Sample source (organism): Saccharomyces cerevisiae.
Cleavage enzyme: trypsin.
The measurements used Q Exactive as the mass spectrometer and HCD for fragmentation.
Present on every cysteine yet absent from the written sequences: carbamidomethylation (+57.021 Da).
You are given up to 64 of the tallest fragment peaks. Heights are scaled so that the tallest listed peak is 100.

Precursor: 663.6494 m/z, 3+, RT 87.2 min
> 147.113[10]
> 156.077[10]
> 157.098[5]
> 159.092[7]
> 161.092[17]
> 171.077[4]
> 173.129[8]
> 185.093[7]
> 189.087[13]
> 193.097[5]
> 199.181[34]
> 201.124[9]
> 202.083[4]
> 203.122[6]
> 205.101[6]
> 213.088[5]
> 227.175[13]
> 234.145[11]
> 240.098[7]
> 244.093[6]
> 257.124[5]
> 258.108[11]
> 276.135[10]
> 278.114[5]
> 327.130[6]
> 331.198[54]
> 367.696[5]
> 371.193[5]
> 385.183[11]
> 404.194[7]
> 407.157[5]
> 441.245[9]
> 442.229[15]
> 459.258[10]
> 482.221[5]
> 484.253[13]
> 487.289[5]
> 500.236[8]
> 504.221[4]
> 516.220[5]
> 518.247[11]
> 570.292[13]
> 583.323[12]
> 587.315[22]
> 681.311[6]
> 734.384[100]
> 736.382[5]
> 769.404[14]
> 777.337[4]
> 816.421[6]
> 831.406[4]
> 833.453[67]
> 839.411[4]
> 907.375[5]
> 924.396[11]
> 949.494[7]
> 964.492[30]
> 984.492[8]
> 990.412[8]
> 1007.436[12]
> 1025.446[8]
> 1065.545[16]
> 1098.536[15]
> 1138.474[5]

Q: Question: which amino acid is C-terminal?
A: The residue is lysine (K).

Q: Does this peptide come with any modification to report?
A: No, none to report.

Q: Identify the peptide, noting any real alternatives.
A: {"TSSLEYNETMVFQQPSK": 0.99}

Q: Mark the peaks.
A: 147.113 is y(1) | 157.098 is y(3)-H2O^2+ | 161.092 is a(2) | 171.077 is b(2)-H2O | 173.129 is internal SL-CO | 185.093 is internal PS | 189.087 is b(2) | 201.124 is internal SL | 234.145 is y(2) | 244.093 is internal NE | 257.124 is internal QQ | 258.108 is b(3)-H2O | 276.135 is internal FQ | 278.114 is internal YN | 331.198 is y(3) | 367.696 is y(6)^2+ | 371.193 is b(4)-H2O | 404.194 is internal FQQ | 407.157 is internal EYN | 441.245 is y(4)-H2O | 442.229 is y(4)-NH3 | 459.258 is y(4) | 500.236 is b(5)-H2O | 518.247 is b(5) | 570.292 is y(5)-NH3 | 587.315 is y(5) | 681.311 is b(6) | 734.384 is y(6) | 777.337 is b(7)-H2O | 816.421 is y(7)-NH3 | 833.453 is y(7) | 907.375 is b(8)-NH3 | 924.396 is b(8) | 964.492 is y(8) | 1007.436 is b(9)-H2O | 1025.446 is b(9) | 1065.545 is y(9) | 1138.474 is b(10)-H2O

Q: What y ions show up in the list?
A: y1, y2, y3, y4, y5, y6, y7, y8 and y9.